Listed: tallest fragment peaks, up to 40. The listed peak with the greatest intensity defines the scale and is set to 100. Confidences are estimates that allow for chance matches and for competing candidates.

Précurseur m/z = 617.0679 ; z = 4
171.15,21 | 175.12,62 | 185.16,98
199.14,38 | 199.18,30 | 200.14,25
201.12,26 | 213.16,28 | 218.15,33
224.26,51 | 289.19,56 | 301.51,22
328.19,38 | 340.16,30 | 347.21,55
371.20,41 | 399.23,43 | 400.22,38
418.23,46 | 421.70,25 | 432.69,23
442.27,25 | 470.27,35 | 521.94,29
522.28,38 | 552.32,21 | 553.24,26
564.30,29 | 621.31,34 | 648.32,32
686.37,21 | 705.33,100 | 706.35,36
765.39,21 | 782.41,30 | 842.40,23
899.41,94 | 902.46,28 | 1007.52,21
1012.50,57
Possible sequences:
  LVGEHSAAHPGGQVLLGHGWDATR [high]
PTMs: none
Molecular formula: C108H165N35O32
Mass error: +2.6 ppm
Share of listed intensity explained: 55%
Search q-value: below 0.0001
Measured neutral mass: 2464.242 Da
Residues whose order the peaks leave open: L1-V2, G3-E4, H5-A8, P10-Q13, V14-L15, W20-D21, A22-T23
Ions assigned: 175.12 [y1]; 185.16 [a2]; 213.16 [b2]; 340.16 [PGGQ internal]; 347.21 [y3]; 399.23 [b4]; 421.70 [y7++]; 521.94 [y15+++]; 522.28 [y15+++ iso1]; 552.32 [PGGQVL internal]; 621.31 [b13++]; 648.32 [y5]; 705.33 [y6]; 765.39 [b8]; 782.41 [y15++]; 842.40 [y7]; 899.41 [y8]; 902.46 [b9]; 1012.50 [y9]

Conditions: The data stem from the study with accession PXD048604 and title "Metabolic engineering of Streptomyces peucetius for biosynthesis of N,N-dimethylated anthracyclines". Sampled organism(s): Streptomyces peucetius subsp. caesius. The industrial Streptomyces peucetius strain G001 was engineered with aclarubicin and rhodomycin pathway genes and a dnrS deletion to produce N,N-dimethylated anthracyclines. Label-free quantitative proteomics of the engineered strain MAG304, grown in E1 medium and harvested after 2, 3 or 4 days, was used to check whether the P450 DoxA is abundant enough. Peptides were generated by digestion with trypsin. Instrument and fragmentation method: Q Exactive HF, HCD.